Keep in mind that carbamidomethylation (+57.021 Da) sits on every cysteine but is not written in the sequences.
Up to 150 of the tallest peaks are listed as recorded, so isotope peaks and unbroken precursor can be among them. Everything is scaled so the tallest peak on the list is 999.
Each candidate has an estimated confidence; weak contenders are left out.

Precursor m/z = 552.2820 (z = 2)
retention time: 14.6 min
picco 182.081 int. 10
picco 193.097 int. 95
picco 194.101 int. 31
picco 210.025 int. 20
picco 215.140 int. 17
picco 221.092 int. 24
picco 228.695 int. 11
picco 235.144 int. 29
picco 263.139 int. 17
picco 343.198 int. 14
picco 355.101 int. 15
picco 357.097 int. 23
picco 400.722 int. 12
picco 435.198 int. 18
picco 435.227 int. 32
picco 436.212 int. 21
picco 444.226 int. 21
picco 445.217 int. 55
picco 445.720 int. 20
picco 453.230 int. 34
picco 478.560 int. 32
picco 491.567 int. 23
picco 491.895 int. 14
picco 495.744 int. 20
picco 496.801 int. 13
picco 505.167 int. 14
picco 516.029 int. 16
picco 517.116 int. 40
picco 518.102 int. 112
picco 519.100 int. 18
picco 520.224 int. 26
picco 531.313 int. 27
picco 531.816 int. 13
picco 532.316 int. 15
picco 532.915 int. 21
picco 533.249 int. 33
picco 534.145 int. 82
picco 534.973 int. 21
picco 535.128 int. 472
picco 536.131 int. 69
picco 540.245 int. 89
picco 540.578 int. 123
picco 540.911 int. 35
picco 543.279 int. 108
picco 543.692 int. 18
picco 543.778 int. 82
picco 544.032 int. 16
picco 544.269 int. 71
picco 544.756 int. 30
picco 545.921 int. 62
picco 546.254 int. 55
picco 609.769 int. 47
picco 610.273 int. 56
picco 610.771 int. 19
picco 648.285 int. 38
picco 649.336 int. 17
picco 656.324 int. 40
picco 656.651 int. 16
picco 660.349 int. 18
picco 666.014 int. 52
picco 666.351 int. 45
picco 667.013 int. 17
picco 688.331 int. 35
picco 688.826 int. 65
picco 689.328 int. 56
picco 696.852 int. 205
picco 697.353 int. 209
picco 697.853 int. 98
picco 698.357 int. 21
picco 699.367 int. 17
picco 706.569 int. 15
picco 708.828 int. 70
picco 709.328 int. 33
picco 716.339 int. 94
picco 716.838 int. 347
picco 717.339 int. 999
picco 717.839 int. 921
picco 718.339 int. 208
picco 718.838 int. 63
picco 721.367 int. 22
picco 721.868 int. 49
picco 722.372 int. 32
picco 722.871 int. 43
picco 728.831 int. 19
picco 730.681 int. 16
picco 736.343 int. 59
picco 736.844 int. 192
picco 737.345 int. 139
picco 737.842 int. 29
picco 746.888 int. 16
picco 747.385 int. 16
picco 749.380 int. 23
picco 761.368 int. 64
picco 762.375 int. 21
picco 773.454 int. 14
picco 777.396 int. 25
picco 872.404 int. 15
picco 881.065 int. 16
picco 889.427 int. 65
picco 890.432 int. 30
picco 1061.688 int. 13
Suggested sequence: LTQLQDEEK [fairly high]
PTMs: none
Formula: C46H78N12O19
Calculated mass: 1102.5506 Da
Share of listed intensity explained: 8%
Cleavages seen: 5 of 8
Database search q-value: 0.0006
Protein: Alanine--tRNA ligase (alaS, P67010)
Precursor neutral mass: 1102.549 Da
Identified fragments: 543.279: parent-H2O 2+ | 543.778: parent-H2O 2+ 13C | 889.427: y7 | 761.368: y6 | 445.217: y7 2+ | 648.285: y5 | 890.432: y7 13C | 520.224: y4 | 762.375: y6 13C | 436.212: y7-H2O 2+ | 445.720: y7 2+ 13C | 495.744: y8 2+ | 215.140: b2 | 872.404: y7-NH3 | 343.198: b3

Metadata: Sample origin: Staphylococcus aureus. Digestion protease: trypsin. Recorded with CID fragmentation (instrument: LTQ Orbitrap).